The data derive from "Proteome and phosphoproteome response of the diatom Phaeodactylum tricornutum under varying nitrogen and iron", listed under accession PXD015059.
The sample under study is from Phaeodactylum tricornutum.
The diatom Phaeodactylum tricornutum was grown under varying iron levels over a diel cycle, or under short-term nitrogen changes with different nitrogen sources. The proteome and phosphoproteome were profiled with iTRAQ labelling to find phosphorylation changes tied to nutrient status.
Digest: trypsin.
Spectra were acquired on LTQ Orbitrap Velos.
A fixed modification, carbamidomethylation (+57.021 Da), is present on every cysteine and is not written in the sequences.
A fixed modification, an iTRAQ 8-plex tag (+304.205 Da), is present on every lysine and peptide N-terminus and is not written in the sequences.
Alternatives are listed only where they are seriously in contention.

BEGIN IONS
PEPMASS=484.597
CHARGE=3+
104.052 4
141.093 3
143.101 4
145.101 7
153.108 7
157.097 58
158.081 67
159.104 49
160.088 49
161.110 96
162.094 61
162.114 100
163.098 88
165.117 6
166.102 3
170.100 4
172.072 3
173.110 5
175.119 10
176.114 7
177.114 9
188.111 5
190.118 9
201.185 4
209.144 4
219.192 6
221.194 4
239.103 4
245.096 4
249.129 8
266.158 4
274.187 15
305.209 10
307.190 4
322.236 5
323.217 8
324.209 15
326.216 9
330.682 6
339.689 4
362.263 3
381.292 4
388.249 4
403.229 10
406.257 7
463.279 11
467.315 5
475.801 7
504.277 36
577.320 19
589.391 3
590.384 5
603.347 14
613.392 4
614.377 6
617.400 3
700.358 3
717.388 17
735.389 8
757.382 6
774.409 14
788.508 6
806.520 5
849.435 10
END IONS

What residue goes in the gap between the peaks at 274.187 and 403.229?
That is a gap of 129.042, so it matches glutamine (Q) with deamidation (residue mass 129.043).

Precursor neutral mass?
1450.769 Da, found by subtracting 1.00728 from the m/z and multiplying the difference by 3.

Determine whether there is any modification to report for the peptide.
Yes. The peptide carries the following: deamidation on Q9.

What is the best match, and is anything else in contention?
TGNTGNVTQ[Deamidated]VR
Chance of being right: 99%

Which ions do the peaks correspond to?
504.277 -> y4 | 577.320 -> b3 | 717.388 -> y6 | 274.187 -> y2 | 774.409 -> y7 | 603.347 -> y5 | 463.279 -> b2 | 175.119 -> y1 | 403.229 -> y3 | 849.435 -> b6 | 735.389 -> b5 | 406.257 -> b1 | 757.382 -> y7-NH3 | 700.358 -> y6-NH3

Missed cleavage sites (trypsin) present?
Missed sites: 0.